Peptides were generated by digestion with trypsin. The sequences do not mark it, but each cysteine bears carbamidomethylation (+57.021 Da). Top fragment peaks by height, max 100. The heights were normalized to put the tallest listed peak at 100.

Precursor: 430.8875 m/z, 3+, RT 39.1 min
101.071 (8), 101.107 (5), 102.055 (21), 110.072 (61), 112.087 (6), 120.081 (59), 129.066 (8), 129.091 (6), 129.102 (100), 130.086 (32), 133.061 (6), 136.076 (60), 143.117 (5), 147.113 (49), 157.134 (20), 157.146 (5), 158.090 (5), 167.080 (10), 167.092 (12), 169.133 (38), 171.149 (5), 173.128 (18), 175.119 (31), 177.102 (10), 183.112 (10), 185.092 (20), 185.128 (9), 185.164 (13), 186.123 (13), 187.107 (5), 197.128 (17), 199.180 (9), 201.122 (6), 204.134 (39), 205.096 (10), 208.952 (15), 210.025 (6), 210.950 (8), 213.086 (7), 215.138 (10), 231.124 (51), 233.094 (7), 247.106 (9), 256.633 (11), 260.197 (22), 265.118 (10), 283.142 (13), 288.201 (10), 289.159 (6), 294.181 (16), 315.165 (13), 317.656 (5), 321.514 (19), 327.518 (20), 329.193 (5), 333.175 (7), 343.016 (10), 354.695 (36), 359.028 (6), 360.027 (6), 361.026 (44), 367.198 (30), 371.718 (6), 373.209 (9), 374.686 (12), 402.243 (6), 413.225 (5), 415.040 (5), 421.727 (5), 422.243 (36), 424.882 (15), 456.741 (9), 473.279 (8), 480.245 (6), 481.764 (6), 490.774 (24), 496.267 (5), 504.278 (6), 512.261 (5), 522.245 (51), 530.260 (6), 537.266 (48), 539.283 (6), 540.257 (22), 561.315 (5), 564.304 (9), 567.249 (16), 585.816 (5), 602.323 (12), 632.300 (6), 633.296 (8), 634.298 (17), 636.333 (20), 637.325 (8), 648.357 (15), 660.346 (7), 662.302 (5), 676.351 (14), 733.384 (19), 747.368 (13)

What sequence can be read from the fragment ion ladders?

For precursor m/z 430.8875 and charge 3+: neutral mass 1289.641 Da.

Reading from the C-terminal end, the y series starts at water plus a proton (19.018):
y1 147.113: +128.095 = K
y2 204.134: +57.021 = G
y3 333.175: +129.041 = E
y4 480.245: +147.070 = F
y5 537.266: +57.021 = G
y6 636.333: +99.067 = V
y7 733.384: +97.051 = P
Last y ion to whole peptide (MH+): 557.26 = an unassigned stretch

What the steps support is <557.26>PVGFEGK; they leave the rest open.

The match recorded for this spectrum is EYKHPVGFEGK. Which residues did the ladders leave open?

557.26: EYKH, 557.260 by calculation
Whole peptide: calculated 1289.640 Da, measured 1289.641.

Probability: 99%
Interpreted peaks: y1 (147.113), y2 (204.134), y3 (333.175), y3^2 (167.092), y4 (480.245), y5 (537.266), y6 (636.333), y7 (733.384), y7^2 (367.198), y1-H2O (129.102), y1-NH3 (130.086), y2-H2O (186.123), y2-NH3 (187.107), y3-H2O (315.165), y9-H2O^2 (490.774), b4-H2O (540.257), a1 (102.055), a2 (265.118), precursor-H2O^3 (424.882), internal-PVGFE (530.260), immonium K (101.107), immonium H (110.072), immonium F (120.081), immonium Y (136.076)